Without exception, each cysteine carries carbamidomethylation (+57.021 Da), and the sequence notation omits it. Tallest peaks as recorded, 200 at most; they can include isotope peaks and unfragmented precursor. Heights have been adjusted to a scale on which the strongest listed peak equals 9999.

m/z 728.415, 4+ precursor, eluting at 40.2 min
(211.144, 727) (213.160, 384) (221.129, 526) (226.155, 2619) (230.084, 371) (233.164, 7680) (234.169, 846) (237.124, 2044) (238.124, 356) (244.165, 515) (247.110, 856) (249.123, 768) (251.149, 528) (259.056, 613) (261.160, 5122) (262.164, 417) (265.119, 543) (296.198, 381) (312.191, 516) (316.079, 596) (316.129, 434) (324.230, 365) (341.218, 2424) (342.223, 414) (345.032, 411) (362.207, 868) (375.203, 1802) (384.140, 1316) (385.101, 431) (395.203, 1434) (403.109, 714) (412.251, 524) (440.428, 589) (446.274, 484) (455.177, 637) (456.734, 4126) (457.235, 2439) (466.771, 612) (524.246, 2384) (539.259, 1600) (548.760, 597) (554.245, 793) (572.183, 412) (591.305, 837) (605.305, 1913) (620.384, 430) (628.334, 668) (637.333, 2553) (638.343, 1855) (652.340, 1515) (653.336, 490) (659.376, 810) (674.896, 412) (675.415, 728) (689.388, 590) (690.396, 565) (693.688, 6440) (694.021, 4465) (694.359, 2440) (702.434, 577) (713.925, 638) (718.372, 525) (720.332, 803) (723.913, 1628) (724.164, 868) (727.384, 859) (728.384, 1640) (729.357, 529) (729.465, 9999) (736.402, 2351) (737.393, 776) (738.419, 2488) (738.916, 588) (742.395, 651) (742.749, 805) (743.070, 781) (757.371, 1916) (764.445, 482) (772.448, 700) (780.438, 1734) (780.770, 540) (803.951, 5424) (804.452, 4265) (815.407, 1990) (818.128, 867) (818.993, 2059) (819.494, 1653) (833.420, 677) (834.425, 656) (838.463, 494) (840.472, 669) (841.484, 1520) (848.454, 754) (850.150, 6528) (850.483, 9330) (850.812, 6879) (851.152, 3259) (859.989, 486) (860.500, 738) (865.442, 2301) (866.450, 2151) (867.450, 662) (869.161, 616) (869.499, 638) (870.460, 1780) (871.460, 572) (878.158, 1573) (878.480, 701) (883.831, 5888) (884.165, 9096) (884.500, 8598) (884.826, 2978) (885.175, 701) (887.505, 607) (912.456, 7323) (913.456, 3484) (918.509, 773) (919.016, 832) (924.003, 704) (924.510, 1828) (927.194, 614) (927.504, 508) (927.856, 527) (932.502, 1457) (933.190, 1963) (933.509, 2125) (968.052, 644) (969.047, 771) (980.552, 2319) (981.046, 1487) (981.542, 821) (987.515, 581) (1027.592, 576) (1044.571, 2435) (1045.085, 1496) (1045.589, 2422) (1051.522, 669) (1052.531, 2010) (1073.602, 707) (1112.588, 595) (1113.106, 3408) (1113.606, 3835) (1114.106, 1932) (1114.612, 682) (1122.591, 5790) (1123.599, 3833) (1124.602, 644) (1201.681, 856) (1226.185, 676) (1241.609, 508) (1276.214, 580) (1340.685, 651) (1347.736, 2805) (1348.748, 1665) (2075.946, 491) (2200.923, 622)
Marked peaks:
539.259: y5
652.340: y6
815.407: y7
912.456: y8
456.734: y8^2
1122.591: y10
1347.736: y12
738.419: y13^2
924.003: y16^2
980.552: y17^2
1044.571: y18^2
1113.106: y19^2
742.395: y19^3
1226.185: y21^2
850.150: y22^3
883.831: y23^3
261.160: b2
362.207: b3
933.509: b8-17
466.771: b8-18^2
233.164: a2
723.913: prec-17^4
211.144: int(PL)
221.129: int(FT-28)
226.155: int(KP)
249.123: int(FT)
251.149: int(LH)
312.191: int(TPL)
324.230: int(PLL)
234.169: a2 M+1
262.164: b2 M+1
457.235: y8^2 M+1
724.164: prec-17^4 M+1
738.916: y13^2 M+1
850.483: y22^3 M+1
850.812: y22^3 M+2
851.152: y22^3 M+3
884.165: y23^3 M+1
884.500: y23^3 M+2
913.456: y8 M+1
924.510: y16^2 M+1
981.046: y17^2 M+1
981.542: y17^2 M+2
1113.606: y19^2 M+1
1114.106: y19^2 M+2
1114.612: y19^2 M+3
1123.599: y10 M+1
1124.602: y10 M+2
1348.748: y12 M+1
Candidate: IFTPLLHQIELEKPKPIPYIYGSRG via the M+1 peak
Estimated confidence: 0.90
Modified residues: none | Elemental formula: C139H217N33O35 | Explained intensity: 51% | Source protein: Glucose-6-phosphate 1-dehydrogenase (G6PD, P11413) | Protein positions: 464-488 | Protein's organism: Homo sapiens | Observed mass: 2909.631 Da (M+1 peak) | Order not fixed by the main ion series: I1-F2, E10-E12, P14-K15, P16-I17, Y21-G25

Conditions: Species: Homo sapiens. The sample: run type: fraction series; strain: MHCC97H; material: cells; health: hepatocellular carcinoma; method: Q Exactive, data-dependent LC-MS/MS; fraction: fraction 20. MS/MS fragmentation: HCD.